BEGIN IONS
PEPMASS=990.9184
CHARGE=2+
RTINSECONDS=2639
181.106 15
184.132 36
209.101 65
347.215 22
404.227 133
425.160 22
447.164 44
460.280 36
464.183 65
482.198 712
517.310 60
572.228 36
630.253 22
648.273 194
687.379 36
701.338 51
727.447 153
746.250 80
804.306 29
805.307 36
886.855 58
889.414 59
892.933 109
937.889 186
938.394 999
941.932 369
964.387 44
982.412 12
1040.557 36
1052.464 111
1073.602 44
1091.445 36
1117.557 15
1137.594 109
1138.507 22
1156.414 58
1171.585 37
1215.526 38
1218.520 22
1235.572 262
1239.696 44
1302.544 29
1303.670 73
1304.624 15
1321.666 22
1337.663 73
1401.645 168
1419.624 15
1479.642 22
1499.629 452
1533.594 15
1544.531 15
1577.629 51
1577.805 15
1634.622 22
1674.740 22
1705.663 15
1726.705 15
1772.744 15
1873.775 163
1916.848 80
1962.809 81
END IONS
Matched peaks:
* 404.227 = y4
* 517.310 = y5 +L
* 727.447 = y7 +PI
* 1235.572 = y11
* 1499.629 = y13 +PS[Phospho]
* 1772.744 = y16 +GTD
* 886.855 = y16^2+
* 209.101 = b2 +AH
* 482.198 = b5 +GTD
* 746.250 = b7 +PS[Phospho]
* 1577.629 = b14
* 1634.622 = b15 +G
* 1705.663 = b16 +A
* 1040.557 = y10-H3PO4
* 1137.594 = y11-H3PO4
* 1171.585 = y11-CH4SO
* 1304.624 = y12-H3PO4
* 1401.645 = y13-H3PO4
* 701.338 = y13-H3PO4^2+
* 1674.740 = y16-H3PO4
* 464.183 = b5-H2O
* 648.273 = b7-H3PO4
* 1156.414 = b11-H3PO4
* 1479.642 = b14-H3PO4
* 181.106 = a2
* 941.932 = precursor-H3PO4^2+
* 982.412 = precursor-NH3^2+
Ranked matches:
* AHGTDPS[Phospho]PPM[Oxidation]S[Phospho]PILGATR 0.99
Precursor error: +0.5 ppm; Explained intensity: 55%; Bonds covered: 8 of 17; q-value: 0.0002; Measured neutral mass: 1979.822 Da; Stretches of unproven order: A1-H2, G3-D5, P6-S7, P8-S11, P12-I13, T17-R18

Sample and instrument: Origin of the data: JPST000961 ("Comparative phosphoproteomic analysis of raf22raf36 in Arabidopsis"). The origin of the sample is Arabidopsis thaliana. enzyme=trypsin. Source instrument: TripleTOF 5600.